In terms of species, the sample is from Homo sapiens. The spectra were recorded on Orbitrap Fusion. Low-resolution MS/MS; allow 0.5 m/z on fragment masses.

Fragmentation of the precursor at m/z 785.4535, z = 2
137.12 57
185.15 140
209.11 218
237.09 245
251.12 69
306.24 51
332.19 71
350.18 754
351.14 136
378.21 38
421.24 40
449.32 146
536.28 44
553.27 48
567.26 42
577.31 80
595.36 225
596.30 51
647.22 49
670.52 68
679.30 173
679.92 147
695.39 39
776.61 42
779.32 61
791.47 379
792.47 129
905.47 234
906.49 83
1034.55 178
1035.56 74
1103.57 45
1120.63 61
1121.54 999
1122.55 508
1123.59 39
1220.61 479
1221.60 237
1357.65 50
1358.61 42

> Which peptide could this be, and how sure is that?
VLHVSENPVPLTVR(+10)
Probability: 0.99
Other candidates: none

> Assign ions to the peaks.
1121.54 (y10), 350.18 (b3), 1122.55 (y10 isotope), 1220.61 (y11), 791.47 (y7), 1221.60 (y11 isotope), 905.47 (y8), 595.36 (y5), 1034.55 (y9), 679.30 (y12^2+), 449.32 (b4), 185.15 (a2 or y1), 351.14 (b3 isotope), 792.47 (y7 isotope), 906.49 (y8 isotope), 577.31 (y5-H2O), 1035.56 (y9 isotope), 332.19 (b3-H2O), 670.52 (y12-H2O^2+), 779.32 (b7), 596.30 (y5 isotope), 647.22 (b6-H2O), 1103.57 (y10-H2O), 536.28 (b5), 776.61 (precursor-H2O^2+), 421.24 (a4)

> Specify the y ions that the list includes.
y5, y7, y8, y9, y10, y11 and y12.

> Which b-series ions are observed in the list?
b3, b4, b5 and b7.